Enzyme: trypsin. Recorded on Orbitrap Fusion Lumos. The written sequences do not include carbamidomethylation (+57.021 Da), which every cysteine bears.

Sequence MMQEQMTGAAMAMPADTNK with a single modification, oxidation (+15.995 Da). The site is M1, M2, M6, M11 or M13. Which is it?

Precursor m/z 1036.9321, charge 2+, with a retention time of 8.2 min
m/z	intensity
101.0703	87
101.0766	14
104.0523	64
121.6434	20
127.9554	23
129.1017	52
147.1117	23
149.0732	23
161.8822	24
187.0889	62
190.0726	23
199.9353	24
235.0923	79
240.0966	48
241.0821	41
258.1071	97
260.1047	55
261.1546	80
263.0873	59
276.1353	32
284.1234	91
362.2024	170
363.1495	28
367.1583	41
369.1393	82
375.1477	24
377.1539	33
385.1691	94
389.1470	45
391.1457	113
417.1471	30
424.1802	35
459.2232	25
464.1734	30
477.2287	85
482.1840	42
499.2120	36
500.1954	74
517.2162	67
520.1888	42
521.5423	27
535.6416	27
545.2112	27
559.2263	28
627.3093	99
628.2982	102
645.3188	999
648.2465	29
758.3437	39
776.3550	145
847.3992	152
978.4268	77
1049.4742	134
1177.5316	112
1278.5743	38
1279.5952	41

The location is M6: MMQEQM(+15.99)TGAAMAMPADTNK. The evidence from b2 at 263.0873, b3 at 391.1457 and b4 at 520.1888 fits M6 and not M2. Modification at M6 explains b2 at 263.0873, b3 at 391.1457 and b4 at 520.1888; modification at M1 does not. Supporting ion data: y9 at 978.4268, y10 at 1049.4742 and y12 at 1177.5316. Fit: M6, not M11.

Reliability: 99%
Ions assigned: y6 645.3188 | y3 362.2024 | y8 847.3992 | y7 776.3550 | y10 1049.4742 | b3 391.1457 | y12 1177.5316 | y6-NH3 628.2982 | y6-H2O 627.3093 | internal-QE 258.1071 | internal-PADT 385.1691 | internal-PAD 284.1234 | Q immonium 101.0703 | y4 477.2287 | y2 261.1546 | a2 235.0923 | y9 978.4268 | M immonium 104.0523 | b2 263.0873 | internal-MQ 260.1047 | y1-H2O 129.1017 | internal-QE-H2O 240.0966 | internal-MQE 389.1470 | b4 520.1888 | y7-H2O 758.3437 | y13 1278.5743 | internal-PADTN 499.2120 | b5 648.2465 | a3 363.1495 | y4-H2O 459.2232 | y1 147.1117